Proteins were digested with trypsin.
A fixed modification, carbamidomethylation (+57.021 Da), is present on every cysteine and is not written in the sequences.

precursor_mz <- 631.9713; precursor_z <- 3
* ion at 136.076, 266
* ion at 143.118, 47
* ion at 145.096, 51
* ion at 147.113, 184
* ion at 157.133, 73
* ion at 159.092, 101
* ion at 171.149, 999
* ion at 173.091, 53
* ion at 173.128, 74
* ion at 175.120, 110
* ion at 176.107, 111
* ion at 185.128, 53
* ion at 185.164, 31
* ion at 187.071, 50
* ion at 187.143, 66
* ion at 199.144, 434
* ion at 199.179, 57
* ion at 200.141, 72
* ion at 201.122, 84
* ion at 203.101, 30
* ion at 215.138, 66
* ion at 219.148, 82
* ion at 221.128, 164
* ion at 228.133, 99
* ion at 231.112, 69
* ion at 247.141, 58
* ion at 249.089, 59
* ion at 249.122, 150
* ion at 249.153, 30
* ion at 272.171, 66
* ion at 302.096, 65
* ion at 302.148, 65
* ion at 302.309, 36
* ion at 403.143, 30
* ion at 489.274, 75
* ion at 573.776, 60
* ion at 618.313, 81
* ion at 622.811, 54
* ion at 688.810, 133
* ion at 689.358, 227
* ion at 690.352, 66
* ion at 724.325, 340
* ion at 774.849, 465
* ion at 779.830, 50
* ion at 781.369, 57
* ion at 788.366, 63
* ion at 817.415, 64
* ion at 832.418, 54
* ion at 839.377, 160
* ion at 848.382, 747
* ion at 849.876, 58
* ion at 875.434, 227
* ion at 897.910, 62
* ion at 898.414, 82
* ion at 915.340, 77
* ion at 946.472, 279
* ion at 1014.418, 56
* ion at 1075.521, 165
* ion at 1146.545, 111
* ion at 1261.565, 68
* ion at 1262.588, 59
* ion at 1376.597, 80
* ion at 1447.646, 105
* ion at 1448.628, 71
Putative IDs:
* VVFTADDAEAWAERGEK, probability 99%
Theoretical neutral mass: 1892.8905 Da
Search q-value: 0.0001
Residues whose order the peaks leave open: G15-E16
Matched peaks: 145.096 -> internal TA-CO; 147.113 -> y1; 159.092 -> immonium W; 171.149 -> a2; 173.091 -> internal TA; 187.071 -> internal AD; 199.144 -> b2; 219.148 -> internal VF-CO; 221.128 -> internal FT-CO; 231.112 -> internal FT-H2O; 247.141 -> internal VF; 249.122 -> internal FT; 302.096 -> internal ADD; 403.143 -> internal TADD; 489.274 -> y4; 573.776 -> y10^2; 618.313 -> y5; 688.810 -> y12^2; 689.358 -> y6; 724.325 -> y13^2; 774.849 -> y14^2; 781.369 -> b14^2; 839.377 -> y15-H2O^2; 848.382 -> y15^2; 875.434 -> y7; 897.910 -> y16^2; 898.414 -> y16^2 M+1; 946.472 -> y8; 1075.521 -> y9; 1146.545 -> y10; 1261.565 -> y11; 1376.597 -> y12; 1447.646 -> y13